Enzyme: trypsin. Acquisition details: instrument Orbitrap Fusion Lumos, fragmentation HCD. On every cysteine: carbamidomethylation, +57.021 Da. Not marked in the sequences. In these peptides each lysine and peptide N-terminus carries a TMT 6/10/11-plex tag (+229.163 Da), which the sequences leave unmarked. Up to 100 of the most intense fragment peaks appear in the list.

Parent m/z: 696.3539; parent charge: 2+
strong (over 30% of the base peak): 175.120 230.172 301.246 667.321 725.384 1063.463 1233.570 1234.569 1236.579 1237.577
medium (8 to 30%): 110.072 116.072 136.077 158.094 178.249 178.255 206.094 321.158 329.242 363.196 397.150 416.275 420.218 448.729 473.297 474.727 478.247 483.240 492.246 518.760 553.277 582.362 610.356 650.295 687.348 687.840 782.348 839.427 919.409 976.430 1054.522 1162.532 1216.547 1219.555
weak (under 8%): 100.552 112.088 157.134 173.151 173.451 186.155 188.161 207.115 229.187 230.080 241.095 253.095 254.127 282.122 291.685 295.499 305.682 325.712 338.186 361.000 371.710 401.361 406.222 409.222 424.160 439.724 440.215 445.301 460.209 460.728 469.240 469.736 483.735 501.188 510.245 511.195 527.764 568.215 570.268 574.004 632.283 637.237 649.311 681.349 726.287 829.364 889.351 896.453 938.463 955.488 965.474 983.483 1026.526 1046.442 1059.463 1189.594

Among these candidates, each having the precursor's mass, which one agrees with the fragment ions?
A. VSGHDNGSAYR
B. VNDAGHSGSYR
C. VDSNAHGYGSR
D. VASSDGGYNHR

Answer: A, VSGHDNGSAYR. Matched b and y ions by option: 24 for A, 6 for B, 3 for C and 3 for D.

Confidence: 0.99
Fragment matches:
- 110.072: imm. H
- 112.088: imm. R-NH3
- 136.077: imm. Y
- 158.094: y1-NH3
- 175.120: y1
- 230.080: int(DN)
- 230.172: tag ion
- 253.095: int(HD)
- 282.122: int(SGH)
- 301.246: a1
- 321.158: y2-NH3
- 329.242: b1
- 338.186: y2
- 363.196: b5^2
- 397.150: int(SGHD)
- 409.222: y3
- 416.275: b2
- 420.218: b6^2
- 424.160: int(GHDN)
- 439.724: b7-H2O^2
- 440.215: b7-NH3^2
- 445.301: a3
- 448.729: b7^2
- 460.209: y8^2
- 473.297: b3
- 478.247: y4-H2O
- 483.240: b8-H2O^2
- 483.735: b8-NH3^2
- 492.246: b8^2
- 518.760: b9-H2O^2
- 527.764: b9^2
- 553.277: y5
- 582.362: a4
- 610.356: b4
- 649.311: y6-H2O
- 650.295: y6-NH3
- 667.321: y6
- 687.348: precursor-H2O^2
- 687.840: precursor-NH3^2
- 725.384: b5
- 782.348: y7
- 839.427: b6
- 896.453: b7
- 919.409: y8
- 955.488: a8
- 965.474: b8-H2O
- 976.430: y9
- 983.483: b8
- 1026.526: a9
- 1046.442: y10-NH3
- 1054.522: b9
- 1063.463: y10